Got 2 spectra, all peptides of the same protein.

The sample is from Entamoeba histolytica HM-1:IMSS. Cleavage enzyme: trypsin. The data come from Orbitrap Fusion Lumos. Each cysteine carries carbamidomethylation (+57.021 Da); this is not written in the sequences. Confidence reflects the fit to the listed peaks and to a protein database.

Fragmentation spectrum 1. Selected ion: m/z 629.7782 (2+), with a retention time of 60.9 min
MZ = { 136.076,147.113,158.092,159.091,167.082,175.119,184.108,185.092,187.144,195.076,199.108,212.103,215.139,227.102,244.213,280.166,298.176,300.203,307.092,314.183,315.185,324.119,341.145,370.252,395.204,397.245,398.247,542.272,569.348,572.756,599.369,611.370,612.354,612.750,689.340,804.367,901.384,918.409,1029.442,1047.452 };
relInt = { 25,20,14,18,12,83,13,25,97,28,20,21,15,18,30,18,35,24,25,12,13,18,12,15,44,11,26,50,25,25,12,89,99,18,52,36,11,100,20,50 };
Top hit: NPENDFFGYR
Chance of being right: 0.99
Peak identities:
136.076: Imm-Y
158.092: y1-NH3
175.119: y1
184.108: a2
195.076: b2-NH3
199.108: PE-CO internal
212.103: b2
227.102: PE internal
324.119: b3-NH3
341.145: b3
395.204: y3
542.272: y4
572.756: y9^2
689.340: y5
804.367: y6
901.384: y7-NH3
918.409: y7
1029.442: y8-H2O
1047.452: y8

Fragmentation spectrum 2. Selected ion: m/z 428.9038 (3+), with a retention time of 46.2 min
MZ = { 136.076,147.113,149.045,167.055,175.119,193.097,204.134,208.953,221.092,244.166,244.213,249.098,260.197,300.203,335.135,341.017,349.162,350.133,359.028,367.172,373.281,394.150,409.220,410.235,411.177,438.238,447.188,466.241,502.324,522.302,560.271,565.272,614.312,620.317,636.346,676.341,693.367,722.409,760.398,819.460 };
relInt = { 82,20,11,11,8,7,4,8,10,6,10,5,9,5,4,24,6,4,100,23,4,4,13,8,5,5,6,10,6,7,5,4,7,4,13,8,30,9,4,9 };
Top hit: TQHVPGYEIIK
Chance of being right: 0.99
Peak identities:
136.076: Imm-Y
147.113: y1
260.197: y2
349.162: b3-H2O
350.133: GYE internal
367.172: b3
373.281: y3
410.235: y7^2
447.188: PGYE internal
466.241: b4
502.324: y4
560.271: PGYEI internal
620.317: b6
722.409: y6
819.460: y7
Likely also present: YGNISFR (2+, m/z 428.72): y1 175.119, b2 221.092, b3 335.135, y3 409.220, y4 522.302, y5 636.346, y6 693.367

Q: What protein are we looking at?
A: Long-chain-fatty-acid--CoA ligase, putative (EHI_079300, C4M7S1).

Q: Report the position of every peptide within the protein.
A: NPENDFFGYR (54-63), TQHVPGYEIIK (601-611).

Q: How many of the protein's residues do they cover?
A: Coverage = 21/658 residues = 3%.